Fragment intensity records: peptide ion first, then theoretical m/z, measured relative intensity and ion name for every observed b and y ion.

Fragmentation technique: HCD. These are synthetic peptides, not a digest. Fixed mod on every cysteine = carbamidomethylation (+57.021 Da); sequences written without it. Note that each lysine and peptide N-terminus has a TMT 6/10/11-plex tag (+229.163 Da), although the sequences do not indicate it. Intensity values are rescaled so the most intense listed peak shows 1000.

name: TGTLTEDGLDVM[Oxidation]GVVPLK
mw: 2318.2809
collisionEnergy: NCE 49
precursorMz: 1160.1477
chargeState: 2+
msms:
  489.287: 1000  # b3
  376.276: 990  # y1
  586.413: 870  # y3
  947.488: 640  # b7
  602.371: 550  # b4
  331.218: 510  # b1
  388.239: 470  # b2
  1004.510: 370  # b8
  703.419: 360  # b5
  1232.621: 360  # b10
  489.360: 230  # y2
  832.461: 200  # b6
  1117.594: 90  # b9

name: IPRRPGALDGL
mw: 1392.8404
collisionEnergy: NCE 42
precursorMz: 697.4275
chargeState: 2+
msms:
  603.369: 1000  # b9++
  343.254: 900  # b1
  545.856: 180  # b8++
  642.346: 150  # y7
  1051.601: 130  # y10
  631.880: 120  # b10++
  526.304: 100  # y10++
  132.102: 90  # y1
  189.123: 90  # y2
  798.447: 90  # y8
  596.408: 70  # b3
  453.795: 60  # b6++
  304.150: 50  # y3
  489.314: 50  # b7++
  752.509: 40  # b4

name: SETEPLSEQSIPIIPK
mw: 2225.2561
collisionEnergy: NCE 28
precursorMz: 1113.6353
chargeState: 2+
msms:
  473.328: 1000  # y2
  796.549: 540  # y5
  676.335: 210  # b4
  586.413: 140  # y3
  1430.721: 120  # b11
  886.472: 50  # b6
  446.245: 40  # b2
  1102.547: 40  # b8
  1317.637: 40  # b10
  376.276: 30  # y1
  547.292: 30  # b3
  973.504: 30  # b7
  317.202: 20  # b1
  909.633: 20  # y6
  996.665: 20  # y7
  1124.724: 20  # y8
  1230.605: 20  # b9
  1550.936: 20  # y12
  1753.942: 20  # b14
  1640.858: 10  # b13

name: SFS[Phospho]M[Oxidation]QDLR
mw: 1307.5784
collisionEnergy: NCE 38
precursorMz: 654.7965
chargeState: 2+
msms:
  288.203: 1000  # y2
  175.119: 140  # y1
  531.289: 100  # y4
  317.202: 50  # b1
  464.271: 40  # b2
  403.230: 20  # y3

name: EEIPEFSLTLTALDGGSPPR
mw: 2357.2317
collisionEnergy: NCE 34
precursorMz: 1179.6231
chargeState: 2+
msms:
  601.339: 1000  # b3
  488.255: 940  # b2
  570.299: 780  # y6
  1757.907: 240  # y17
  359.213: 170  # b1
  369.224: 140  # y3
  827.435: 110  # b5
  970.495: 70  # y10
  974.503: 70  # b6
  1184.627: 60  # y12
  1384.743: 60  # y14
  869.448: 50  # y9
  1061.535: 50  # b7
  1083.579: 50  # y11
  685.326: 40  # y7
  1174.619: 40  # b8
  1275.667: 40  # b9
  1297.711: 40  # y13
  1531.812: 40  # y15
  698.392: 30  # b4
  798.410: 30  # y8
  1388.751: 30  # b10
  1788.947: 30  # b14
  175.119: 20  # y1
  879.457: 20  # y17++
  272.172: 10  # y2
  456.257: 10  # y4
  513.278: 10  # y5
  1660.854: 10  # y16
  1870.991: 10  # y18

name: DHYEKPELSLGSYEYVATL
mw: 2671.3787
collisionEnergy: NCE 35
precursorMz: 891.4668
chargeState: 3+
msms:
  1054.041: 1000  # b14++
  907.988: 570  # b12++
  566.318: 530  # y5
  345.197: 490  # b1
  864.472: 450  # b11++
  779.419: 440  # b9++
  679.361: 400  # b7++
  233.150: 350  # y2
  989.520: 320  # b13++
  735.903: 280  # b8++
  835.961: 280  # b10++
  1135.573: 240  # b15++
  482.256: 150  # b2
  774.362: 120  # b4
  132.102: 110  # y1
  645.319: 80  # b3
  1131.620: 80  # b5
  304.187: 30  # y3
  614.840: 30  # b6++
  1185.107: 30  # b16++
  387.685: 20  # b4++
  1470.799: 20  # b8
  323.163: 10  # b3++

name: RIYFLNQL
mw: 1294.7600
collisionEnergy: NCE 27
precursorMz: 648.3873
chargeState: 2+
msms:
  582.840: 1000  # b7++
  518.811: 160  # b6++
  1036.614: 150  # b6
  922.571: 120  # b5
  260.160: 110  # y2
  374.203: 60  # y3
  461.789: 60  # b5++
  662.419: 50  # b3
  809.487: 50  # b4
  386.271: 40  # b1
  405.247: 40  # b4++
  499.355: 30  # b2
  1164.673: 30  # b7

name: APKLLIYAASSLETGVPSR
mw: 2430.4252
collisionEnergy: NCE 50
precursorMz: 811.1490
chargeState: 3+
msms:
  491.347: 1000  # b5++
  434.805: 910  # b4++
  301.207: 840  # b1
  547.889: 540  # b6++
  175.119: 510  # y1
  359.204: 500  # y3
  378.263: 470  # b3++
  629.420: 340  # b7++
  616.341: 320  # y6
  664.939: 200  # b8++
  515.294: 190  # y5
  755.518: 180  # b3
  868.602: 140  # b4
  981.686: 120  # b5
  745.384: 100  # y7
  1032.532: 90  # y10
  1174.606: 90  # y12
  1337.670: 90  # y13
  945.500: 80  # y9
  1103.569: 80  # y11
  700.458: 70  # b9++
  858.468: 70  # y8
  262.151: 60  # y2
  398.260: 60  # b2
  458.272: 60  # y4
  1094.770: 50  # b6
  258.150: 40  # y5++
  1450.754: 40  # y14
  1257.833: 30  # b7
  743.974: 20  # b10++
  1563.838: 20  # y15
  1328.871: 10  # b8
  1676.922: 10  # y16

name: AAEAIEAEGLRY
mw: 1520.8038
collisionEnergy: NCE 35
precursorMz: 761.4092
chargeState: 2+
msms:
  572.324: 1000  # b4
  301.207: 930  # b1
  508.288: 900  # y4
  501.287: 800  # b3
  685.408: 640  # b5
  814.451: 600  # b6
  372.244: 480  # b2
  708.367: 480  # y6
  670.872: 270  # b11++
  885.488: 270  # b7
  1021.531: 220  # y9
  1014.531: 190  # b8
  1071.552: 170  # b9
  338.182: 130  # y2
  1221.611: 120  # y11
  837.410: 110  # y7
  950.494: 100  # y8
  1150.574: 80  # y10
  637.330: 60  # y5
  451.266: 50  # y3
  182.081: 40  # y1
  1184.636: 30  # b10
  511.269: 10  # y9++

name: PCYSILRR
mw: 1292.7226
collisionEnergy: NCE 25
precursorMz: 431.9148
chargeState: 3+
msms:
  175.119: 1000  # y1
  560.313: 750  # b7++
  487.254: 390  # b2
  737.349: 290  # b4
  444.304: 250  # y3
  650.317: 230  # b3
  850.433: 130  # b5
  404.245: 110  # y6++
  322.714: 90  # y5++
  331.220: 90  # y2
  222.656: 70  # y3++
  279.198: 70  # y4++
  963.517: 60  # b6